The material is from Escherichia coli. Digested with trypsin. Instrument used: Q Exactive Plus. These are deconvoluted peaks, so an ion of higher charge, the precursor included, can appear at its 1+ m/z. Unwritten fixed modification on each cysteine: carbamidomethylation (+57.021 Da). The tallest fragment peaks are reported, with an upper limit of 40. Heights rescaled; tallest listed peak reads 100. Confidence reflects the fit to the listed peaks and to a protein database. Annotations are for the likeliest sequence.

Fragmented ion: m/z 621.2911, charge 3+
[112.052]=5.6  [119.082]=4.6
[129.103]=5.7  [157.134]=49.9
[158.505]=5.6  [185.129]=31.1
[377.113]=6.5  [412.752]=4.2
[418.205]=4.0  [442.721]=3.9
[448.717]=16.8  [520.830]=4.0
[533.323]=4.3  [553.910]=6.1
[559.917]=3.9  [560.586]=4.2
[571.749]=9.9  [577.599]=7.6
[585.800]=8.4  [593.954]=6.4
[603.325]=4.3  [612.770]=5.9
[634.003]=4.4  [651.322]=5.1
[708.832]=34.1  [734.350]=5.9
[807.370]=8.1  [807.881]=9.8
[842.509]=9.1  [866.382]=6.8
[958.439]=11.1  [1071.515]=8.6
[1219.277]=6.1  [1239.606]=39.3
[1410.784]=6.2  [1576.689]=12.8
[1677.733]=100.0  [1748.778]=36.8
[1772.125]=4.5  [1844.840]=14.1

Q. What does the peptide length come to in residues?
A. Its length is 16 residues.

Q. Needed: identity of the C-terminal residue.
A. K, lysine.

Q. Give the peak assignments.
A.
* 129.103 = y1-H2O
* 157.134 = a2
* 185.129 = b2
* 377.113 = internal TCD
* 559.917 = y14+++
* 585.800 = y10++
* 612.770 = b11-H2O++
* 651.322 = y11++
* 708.832 = y12++
* 734.350 = y6
* 866.382 = y15-NH3++
* 958.439 = y8
* 1071.515 = y9
* 1576.689 = y13
* 1677.733 = y14
* 1748.778 = y15

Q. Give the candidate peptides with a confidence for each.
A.
#1 LATCDMVISHNPQM(+15.99)TK [very high, 99%]